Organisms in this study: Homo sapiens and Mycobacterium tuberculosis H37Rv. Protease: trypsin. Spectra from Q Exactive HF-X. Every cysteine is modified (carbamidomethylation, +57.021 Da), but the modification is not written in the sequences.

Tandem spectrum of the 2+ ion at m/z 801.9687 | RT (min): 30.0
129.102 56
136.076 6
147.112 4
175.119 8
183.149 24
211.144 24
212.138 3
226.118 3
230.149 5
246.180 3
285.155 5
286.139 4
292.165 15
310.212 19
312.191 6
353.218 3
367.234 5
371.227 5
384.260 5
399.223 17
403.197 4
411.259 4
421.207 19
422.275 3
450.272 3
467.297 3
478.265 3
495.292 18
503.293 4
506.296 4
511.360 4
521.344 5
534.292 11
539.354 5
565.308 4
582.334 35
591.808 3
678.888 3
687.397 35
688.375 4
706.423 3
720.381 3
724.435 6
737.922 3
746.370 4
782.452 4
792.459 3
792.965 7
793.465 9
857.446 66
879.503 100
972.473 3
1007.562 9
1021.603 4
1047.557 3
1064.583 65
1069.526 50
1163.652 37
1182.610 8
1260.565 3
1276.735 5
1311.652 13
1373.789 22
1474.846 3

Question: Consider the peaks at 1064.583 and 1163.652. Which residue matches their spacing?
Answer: Observed difference: 99.069. Matching residue: valine (V). Residue mass: 99.068.

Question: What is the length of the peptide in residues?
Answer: It contains 16 residues.

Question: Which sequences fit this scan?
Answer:
1. KTPIVGQPSIPGGPVR (very strong, 99%)

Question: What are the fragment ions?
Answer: 175.119 = y1 | 183.149 = internal PI-CO | 211.144 = internal PI | 212.138 = b2-H2O | 226.118 = internal QP | 230.149 = b2 | 285.155 = internal VGQ | 310.212 = internal PIV | 312.191 = internal TPI | 367.234 = internal PIVG | 411.259 = internal TPIV | 422.275 = b4-H2O | 495.292 = internal PIVGQ | 511.360 = a5 | 521.344 = b5-H2O | 539.354 = b5 | 565.308 = y6-NH3 | 582.334 = y6 | 678.888 = y14-NH3^2 | 687.397 = y14^2 | 706.423 = b7-H2O | 724.435 = b7 | 737.922 = y15^2 | 782.452 = y8 | 792.965 = parent-H2O^2 | 793.465 = parent-H2O^2 13C | 879.503 = y9 | 1007.562 = y10 | 1021.603 = b10 | 1047.557 = y11-NH3 | 1064.583 = y11 | 1163.652 = y12 | 1276.735 = y13 | 1373.789 = y14 | 1474.846 = y15

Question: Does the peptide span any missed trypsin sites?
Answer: It contains 1, located after K1.

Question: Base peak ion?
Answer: The signal at m/z 879.503 is annotated y9: the last 9 residues (PSIPGGPVR), charge 1+.

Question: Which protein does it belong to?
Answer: Alpha-2-HS-glycoprotein (AHSG, P12763, Bos taurus), residues 333 to 348.